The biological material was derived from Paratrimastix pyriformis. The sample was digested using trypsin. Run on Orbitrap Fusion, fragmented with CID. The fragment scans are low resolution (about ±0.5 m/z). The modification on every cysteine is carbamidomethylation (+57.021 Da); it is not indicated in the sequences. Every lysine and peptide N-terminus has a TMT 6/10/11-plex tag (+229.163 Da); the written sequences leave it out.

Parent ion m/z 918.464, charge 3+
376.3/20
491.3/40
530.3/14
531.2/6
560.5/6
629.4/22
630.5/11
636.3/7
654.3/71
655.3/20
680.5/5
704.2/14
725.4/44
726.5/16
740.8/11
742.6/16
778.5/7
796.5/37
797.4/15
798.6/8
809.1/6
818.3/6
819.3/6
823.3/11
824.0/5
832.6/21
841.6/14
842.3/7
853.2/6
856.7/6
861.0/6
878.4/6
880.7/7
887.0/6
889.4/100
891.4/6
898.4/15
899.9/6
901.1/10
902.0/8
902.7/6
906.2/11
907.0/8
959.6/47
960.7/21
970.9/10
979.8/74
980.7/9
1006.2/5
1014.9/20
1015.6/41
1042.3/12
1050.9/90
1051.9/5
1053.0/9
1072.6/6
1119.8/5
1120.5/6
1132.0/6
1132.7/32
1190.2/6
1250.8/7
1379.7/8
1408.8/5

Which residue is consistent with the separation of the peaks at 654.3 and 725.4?
With a residue mass of 71.0, alanine (A) matches the gap of 71.1.

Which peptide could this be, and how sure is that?
NSVVLFDDMQTDSLYAAYDK
How sure: near certain

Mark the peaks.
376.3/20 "y1"
491.3/40 "y2"
530.3/14 "b3"
531.2/6 "b3 isotope"
560.5/6 "?"
629.4/22 "b4"
630.5/11 "b4 isotope"
636.3/7 "?"
654.3/71 "y3"
655.3/20 "y3 isotope"
680.5/5 "?"
704.2/14 "?"
725.4/44 "y4"
726.5/16 "y4 isotope"
740.8/11 "b11++"
742.6/16 "b5"
778.5/7 "y5-H2O"
796.5/37 "y5"
797.4/15 "y5 isotope"
798.6/8 "?"
809.1/6 "y12-H2O++"
818.3/6 "?"
819.3/6 "?"
823.3/11 "?"
824.0/5 "?"
832.6/21 "b13-H2O++"
841.6/14 "b13++"
842.3/7 "?"
853.2/6 "?"
856.7/6 "?"
861.0/6 "?"
878.4/6 "?"
880.7/7 "?"
887.0/6 "?"
889.4/100 "?"
891.4/6 "?"
898.4/15 "b14++"
899.9/6 "?"
901.1/10 "?"
902.0/8 "?"
902.7/6 "?"
906.2/11 "?"
907.0/8 "?"
959.6/47 "y6"
960.7/21 "y6 isotope"
970.9/10 "?"
979.8/74 "b15++"
980.7/9 "?"
1006.2/5 "?"
1014.9/20 "b16++"
1015.6/41 "?"
1042.3/12 "?"
1050.9/90 "b17++"
1051.9/5 "?"
1053.0/9 "?"
1072.6/6 "y7"
1119.8/5 "?"
1120.5/6 "?"
1132.0/6 "b18++"
1132.7/32 "?"
1190.2/6 "?"
1250.8/7 "?"
1379.7/8 "?"
1408.8/5 "?"

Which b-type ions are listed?
b3, b4, b5, b11, b13, b14, b15, b16, b17 and b18.

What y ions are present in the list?
y1, y2, y3, y4, y5, y6 and y7.

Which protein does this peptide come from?
Class I SAM-dependent methyltransferase (PAPYR_8574, A0ABQ8UD19), residues 240 to 259.